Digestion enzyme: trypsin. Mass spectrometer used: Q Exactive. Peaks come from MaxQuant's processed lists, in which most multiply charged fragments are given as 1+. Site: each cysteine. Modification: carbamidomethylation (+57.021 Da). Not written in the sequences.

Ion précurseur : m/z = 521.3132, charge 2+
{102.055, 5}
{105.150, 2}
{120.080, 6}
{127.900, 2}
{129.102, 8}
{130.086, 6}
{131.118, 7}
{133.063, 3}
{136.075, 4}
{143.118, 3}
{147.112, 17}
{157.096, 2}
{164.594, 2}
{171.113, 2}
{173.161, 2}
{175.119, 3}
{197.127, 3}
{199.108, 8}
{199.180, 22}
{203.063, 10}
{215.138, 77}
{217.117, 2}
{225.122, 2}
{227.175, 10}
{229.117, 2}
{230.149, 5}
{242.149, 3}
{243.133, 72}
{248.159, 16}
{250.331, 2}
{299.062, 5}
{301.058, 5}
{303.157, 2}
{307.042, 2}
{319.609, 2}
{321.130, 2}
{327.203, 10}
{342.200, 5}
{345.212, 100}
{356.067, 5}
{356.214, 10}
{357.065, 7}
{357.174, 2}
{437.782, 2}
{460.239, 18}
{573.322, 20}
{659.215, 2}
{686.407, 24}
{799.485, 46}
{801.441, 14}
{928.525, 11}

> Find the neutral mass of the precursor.
Multiplying (m/z − 1.00728) by 2 gives a neutral mass of 1040.612 Da.

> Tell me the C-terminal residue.
K = lysine.

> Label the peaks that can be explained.
147.112 y(1) | 248.159 y(2) | 345.212 y(3) | 460.239 y(4) | 573.322 y(5) | 686.407 y(6) | 799.485 y(7) | 928.525 y(8) | 243.133 b(2) | 356.214 b(3) | 129.102 y(1)-H2O | 130.086 y(1)-NH3 | 230.149 y(2)-H2O | 327.203 y(3)-H2O | 225.122 b(2)-H2O | 215.138 a(2) | 171.113 int. PT-CO | 199.108 int. PT | 199.180 int. LI-CO | 227.175 int. LI | 229.117 int. LD | 342.200 int. ILD | 102.055 immonium E

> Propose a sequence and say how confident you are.
IELILDPTK
Match confidence: very strong

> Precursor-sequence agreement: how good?
The error is +0.1 ppm, given a calculated m/z of 521.3132.

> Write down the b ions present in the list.
b2 and b3.

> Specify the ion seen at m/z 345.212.
At m/z 345.212: y(3), corresponding to the last 3 residues (PTK), charge 1+.

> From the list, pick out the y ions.
y1, y2, y3, y4, y5, y6, y7 and y8.